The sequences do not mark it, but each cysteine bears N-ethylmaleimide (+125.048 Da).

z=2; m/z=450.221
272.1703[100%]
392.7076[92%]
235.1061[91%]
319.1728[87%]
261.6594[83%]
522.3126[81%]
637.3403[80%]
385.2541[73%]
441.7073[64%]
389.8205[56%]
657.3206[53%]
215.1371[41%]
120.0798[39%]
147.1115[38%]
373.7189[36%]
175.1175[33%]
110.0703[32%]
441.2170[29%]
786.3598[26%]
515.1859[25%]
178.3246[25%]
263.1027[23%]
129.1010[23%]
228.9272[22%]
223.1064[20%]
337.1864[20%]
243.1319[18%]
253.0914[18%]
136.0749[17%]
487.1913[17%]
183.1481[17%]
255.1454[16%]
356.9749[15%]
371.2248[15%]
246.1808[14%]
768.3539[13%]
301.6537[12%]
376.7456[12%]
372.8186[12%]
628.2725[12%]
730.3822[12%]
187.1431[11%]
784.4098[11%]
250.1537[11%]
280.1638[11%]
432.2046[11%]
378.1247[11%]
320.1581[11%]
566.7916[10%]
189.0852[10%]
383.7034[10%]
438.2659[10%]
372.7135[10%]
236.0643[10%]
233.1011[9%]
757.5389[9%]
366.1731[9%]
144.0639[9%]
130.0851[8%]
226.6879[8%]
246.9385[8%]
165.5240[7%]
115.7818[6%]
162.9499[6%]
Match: N(+0.98)FDHLPR
Certainty: secure
Alternatives: none in contention
Mods: deamidation on N1
Theoretical neutral mass: 898.4297 Da
Share of listed intensity explained: 60%
Cleavages seen: 6 of 6
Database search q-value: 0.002
Annotation:
175.1175	y(1)
272.1703	y(2)
385.2541	y(3)
522.3126	y(4)
261.6594	y(4)++
637.3403	y(5)
319.1728	y(5)++
784.4098	y(6)
392.7076	y(6)++
263.1027	b(2)
378.1247	b(3)
515.1859	b(4)
628.2725	b(5)
255.1454	y(2)-NH3
383.7034	y(6)-H2O++
235.1061	a(2)
487.1913	a(4)
441.2170	parent-H2O++
441.7073	parent-NH3++
253.0914	int(DH)
366.1731	int(DHL)
110.0703	imm(H)
120.0798	imm(F)

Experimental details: Organisms in this study: Yarrowia lipolytica and Rhodotorula toruloides. Sample conditions: strain: IFO0880; material: cells; method: label-free data-dependent acquisition, Orbitrap Fusion Lumos. The digestion used trypsin. Fragmentation mode: HCD.